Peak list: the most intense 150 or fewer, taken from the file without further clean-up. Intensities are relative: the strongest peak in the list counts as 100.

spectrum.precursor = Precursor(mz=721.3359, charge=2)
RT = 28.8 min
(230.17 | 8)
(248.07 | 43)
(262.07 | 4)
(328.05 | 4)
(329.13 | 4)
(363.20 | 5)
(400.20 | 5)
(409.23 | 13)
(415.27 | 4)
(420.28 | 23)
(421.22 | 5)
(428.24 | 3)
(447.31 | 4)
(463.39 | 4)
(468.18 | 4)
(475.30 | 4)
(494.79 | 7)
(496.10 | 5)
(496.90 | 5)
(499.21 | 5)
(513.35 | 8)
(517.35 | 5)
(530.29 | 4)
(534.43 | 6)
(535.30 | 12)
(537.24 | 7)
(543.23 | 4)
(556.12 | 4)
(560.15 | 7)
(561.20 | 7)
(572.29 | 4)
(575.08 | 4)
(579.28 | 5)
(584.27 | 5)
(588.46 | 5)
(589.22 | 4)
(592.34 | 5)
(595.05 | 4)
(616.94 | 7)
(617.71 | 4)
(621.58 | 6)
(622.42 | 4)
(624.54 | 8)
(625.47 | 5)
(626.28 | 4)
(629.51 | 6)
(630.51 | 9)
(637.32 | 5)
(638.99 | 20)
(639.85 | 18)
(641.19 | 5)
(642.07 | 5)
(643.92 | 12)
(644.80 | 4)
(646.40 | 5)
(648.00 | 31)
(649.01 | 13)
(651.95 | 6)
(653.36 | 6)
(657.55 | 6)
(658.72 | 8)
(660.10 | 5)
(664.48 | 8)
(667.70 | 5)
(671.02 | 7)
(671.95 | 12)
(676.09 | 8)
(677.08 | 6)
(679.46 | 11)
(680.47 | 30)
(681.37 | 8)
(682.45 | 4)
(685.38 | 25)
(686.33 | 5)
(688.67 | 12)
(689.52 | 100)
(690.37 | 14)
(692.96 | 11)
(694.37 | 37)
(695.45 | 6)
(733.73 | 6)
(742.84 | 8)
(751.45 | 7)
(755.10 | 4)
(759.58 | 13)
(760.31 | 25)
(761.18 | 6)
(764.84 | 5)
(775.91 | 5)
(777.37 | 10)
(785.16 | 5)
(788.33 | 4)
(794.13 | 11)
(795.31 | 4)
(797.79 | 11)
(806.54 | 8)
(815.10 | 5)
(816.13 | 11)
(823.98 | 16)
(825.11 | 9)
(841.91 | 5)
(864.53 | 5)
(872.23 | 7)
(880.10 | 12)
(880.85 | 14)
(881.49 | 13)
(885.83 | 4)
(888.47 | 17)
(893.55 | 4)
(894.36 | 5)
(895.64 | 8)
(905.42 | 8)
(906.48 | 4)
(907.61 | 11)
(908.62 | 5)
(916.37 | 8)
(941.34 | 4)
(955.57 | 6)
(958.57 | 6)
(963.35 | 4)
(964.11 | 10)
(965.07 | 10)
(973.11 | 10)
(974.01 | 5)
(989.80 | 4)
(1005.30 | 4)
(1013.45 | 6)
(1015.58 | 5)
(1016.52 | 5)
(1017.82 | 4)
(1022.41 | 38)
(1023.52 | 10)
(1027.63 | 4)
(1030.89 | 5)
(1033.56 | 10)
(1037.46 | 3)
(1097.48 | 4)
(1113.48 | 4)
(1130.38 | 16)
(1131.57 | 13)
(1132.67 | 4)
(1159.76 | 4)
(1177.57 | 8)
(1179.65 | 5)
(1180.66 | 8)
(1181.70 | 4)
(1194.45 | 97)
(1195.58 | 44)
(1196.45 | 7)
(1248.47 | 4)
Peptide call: M[Oxidation]NFKQELN[Deamidated]GN[Deamidated]TK
Estimated confidence: secure
PTMs: oxidation on M1, deamidation on N8 and deamidation on N10
Molecular formula: C60H96N16O23S
Theoretical neutral mass: 1440.6555 Da
Error: +1.2 ppm
Explained intensity: 30%
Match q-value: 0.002
Source protein: Apolipoprotein B-100 (APOB, P04114)
Residues: 3438-3449
Measured neutral mass: 1440.657 Da
Order taken from the database: M1-N2, T11-K12
Peak identities: {"230.17": "y2-H2O", "248.07": "y2", "262.07": "b2", "363.20": "y3", "409.23": "b3", "420.28": "y4", "421.22": "y4 13C", "535.30": "y5", "537.24": "b4", "637.32": "a5", "648.00": "y11++ or y6", "760.31": "y7-NH3", "761.18": "y7-NH3 13C", "777.37": "y7", "794.13": "b6", "795.31": "b6 13C", "905.42": "y8", "906.48": "y8 13C", "1022.41": "b8", "1023.52": "b8 13C", "1033.56": "y9", "1177.57": "b10-NH3", "1194.45": "b10", "1195.58": "b10 13C"}

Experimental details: This sample is of Homo sapiens origin. The peptides come from proteins digested with trypsin. MS/MS on LTQ Orbitrap Velos, fragmentation by CID. MS2 resolution: low (0.5 m/z tolerance).